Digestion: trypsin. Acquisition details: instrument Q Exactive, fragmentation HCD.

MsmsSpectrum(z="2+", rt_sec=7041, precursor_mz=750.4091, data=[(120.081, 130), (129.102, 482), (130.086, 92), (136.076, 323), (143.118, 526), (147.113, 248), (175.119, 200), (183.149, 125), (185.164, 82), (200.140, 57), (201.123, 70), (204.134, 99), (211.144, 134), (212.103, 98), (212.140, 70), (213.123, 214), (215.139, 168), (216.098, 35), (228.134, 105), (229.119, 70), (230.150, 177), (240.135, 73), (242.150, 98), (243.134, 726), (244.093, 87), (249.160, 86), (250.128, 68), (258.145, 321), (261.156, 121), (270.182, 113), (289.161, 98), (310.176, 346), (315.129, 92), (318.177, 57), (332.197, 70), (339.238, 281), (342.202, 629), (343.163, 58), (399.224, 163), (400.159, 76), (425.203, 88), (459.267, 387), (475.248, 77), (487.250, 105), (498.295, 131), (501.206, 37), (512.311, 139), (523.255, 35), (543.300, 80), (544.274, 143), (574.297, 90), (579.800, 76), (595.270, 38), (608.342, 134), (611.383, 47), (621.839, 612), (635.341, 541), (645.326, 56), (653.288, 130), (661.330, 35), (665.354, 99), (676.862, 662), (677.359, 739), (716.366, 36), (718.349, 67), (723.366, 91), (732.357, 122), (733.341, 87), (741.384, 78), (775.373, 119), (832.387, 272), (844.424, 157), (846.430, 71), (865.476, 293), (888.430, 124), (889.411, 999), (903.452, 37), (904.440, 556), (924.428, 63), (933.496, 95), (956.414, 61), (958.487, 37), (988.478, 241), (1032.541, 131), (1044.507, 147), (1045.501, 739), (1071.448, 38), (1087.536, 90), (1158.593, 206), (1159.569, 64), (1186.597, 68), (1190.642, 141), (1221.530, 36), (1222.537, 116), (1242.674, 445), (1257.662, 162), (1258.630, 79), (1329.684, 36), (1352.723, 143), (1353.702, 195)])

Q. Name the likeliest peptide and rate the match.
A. [Carbamidomethyl]-LSPIKPGDPIDYK
Reliability: fairly high
Could also be: nothing close

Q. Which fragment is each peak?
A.
147.113 y1
310.176 y2
425.203 y3
635.341 y5
904.440 y8
1032.541 y9
1242.674 y11
621.839 y11++
665.354 y12++
258.145 b2
865.476 b8
1190.642 b11
1353.702 b12
677.359 b12++
129.102 y1-H2O
130.086 y1-NH3
732.357 y6-H2O
733.341 y6-NH3
240.135 b2-H2O
143.118 a1
230.150 a2
339.238 PIK internal
595.270 PGDPID internal
608.342 PIKPGD internal
136.076 Imm-Y

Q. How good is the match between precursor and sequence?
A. The calculated m/z is 750.4088, so the error is +0.3 ppm.

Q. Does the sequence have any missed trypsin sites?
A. Missed sites: 0.

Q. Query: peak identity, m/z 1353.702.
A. At m/z 1353.702: b12, corresponding to the first 12 residues (LSPIKPGDPIDY), charge 1+.

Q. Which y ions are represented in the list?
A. y1, y2, y3, y5, y8, y9, y11 and y12.